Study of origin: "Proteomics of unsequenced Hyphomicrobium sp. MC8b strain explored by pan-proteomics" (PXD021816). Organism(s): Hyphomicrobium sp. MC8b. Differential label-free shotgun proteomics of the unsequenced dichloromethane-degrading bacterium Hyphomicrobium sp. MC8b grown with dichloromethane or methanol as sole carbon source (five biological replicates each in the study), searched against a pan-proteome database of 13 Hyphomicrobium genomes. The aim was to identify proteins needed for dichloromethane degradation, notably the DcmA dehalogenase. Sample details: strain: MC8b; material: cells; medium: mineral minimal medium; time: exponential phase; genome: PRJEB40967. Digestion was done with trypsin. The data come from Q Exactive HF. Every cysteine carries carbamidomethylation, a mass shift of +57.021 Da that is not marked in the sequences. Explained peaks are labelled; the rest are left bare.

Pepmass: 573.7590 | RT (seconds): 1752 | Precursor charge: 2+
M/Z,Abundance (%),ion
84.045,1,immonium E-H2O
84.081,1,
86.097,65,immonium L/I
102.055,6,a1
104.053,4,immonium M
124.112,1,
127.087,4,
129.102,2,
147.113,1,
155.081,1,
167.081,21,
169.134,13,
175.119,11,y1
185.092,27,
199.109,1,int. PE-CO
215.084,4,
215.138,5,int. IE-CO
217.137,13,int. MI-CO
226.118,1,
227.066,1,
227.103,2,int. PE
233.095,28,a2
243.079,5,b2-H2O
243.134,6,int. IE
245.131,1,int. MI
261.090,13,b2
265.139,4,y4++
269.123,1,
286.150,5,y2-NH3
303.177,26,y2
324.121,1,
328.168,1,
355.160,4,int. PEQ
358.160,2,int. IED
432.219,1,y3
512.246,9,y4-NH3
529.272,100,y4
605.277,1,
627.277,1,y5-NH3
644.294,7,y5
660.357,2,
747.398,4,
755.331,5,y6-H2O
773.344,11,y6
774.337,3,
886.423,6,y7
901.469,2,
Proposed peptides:
  EMIEDPEQR - firm, 99%
Calculated monoisotopic mass: 1145.5023 Da
Precursor error: +1.0 ppm
Share of listed intensity explained: 79%
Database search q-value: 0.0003
Order taken from the database: E1-M2